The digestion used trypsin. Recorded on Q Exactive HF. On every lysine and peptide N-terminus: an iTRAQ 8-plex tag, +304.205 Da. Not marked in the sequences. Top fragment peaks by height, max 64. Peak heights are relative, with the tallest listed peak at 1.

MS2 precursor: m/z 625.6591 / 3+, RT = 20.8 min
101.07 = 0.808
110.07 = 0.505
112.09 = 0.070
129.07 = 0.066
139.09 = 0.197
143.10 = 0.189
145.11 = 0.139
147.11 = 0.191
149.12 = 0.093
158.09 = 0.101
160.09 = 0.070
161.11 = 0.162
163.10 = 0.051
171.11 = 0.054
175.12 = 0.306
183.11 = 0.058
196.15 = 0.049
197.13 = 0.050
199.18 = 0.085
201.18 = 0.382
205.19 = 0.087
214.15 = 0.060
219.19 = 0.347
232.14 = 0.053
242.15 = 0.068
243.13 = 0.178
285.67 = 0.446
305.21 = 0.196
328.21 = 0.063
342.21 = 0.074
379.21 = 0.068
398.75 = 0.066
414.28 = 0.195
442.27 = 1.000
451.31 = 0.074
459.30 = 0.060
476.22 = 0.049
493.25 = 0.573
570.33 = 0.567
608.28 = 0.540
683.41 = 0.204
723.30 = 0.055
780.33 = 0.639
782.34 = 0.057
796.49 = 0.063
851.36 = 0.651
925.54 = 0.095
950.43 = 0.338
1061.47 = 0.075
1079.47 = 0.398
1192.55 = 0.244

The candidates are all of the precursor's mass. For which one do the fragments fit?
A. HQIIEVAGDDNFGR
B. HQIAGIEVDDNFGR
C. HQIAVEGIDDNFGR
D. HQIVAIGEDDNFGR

A, i.e. HQIIEVAGDDNFGR. b and y ions matched to peaks: 19 for A, 12 for B, 12 for C and 12 for D.

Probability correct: 99%
Peaks accounted for: 101.07 imm. Q, 110.07 imm. H, 112.09 imm. R-NH3, 129.07 AG internal, 158.09 y1-NH3+, 171.11 VA internal, 175.12 y1+, 214.15 QI-CO internal, 232.14 y2+, 242.15 QI internal, 243.13 IE internal, 285.67 b2++, 305.21 intact tag, 342.21 b3++, 379.21 y3+, 398.75 b4++, 414.28 a1+, 442.27 b1+, 476.22 y4-NH3+, 493.25 y4+, 570.33 b2+, 608.28 y5+, 683.41 b3+, 723.30 y6+, 780.33 y7+, 796.49 b4+, 851.36 y8+, 925.54 b5+, 950.43 y9+, 1061.47 y10-H2O+, 1079.47 y10+, 1192.55 y11+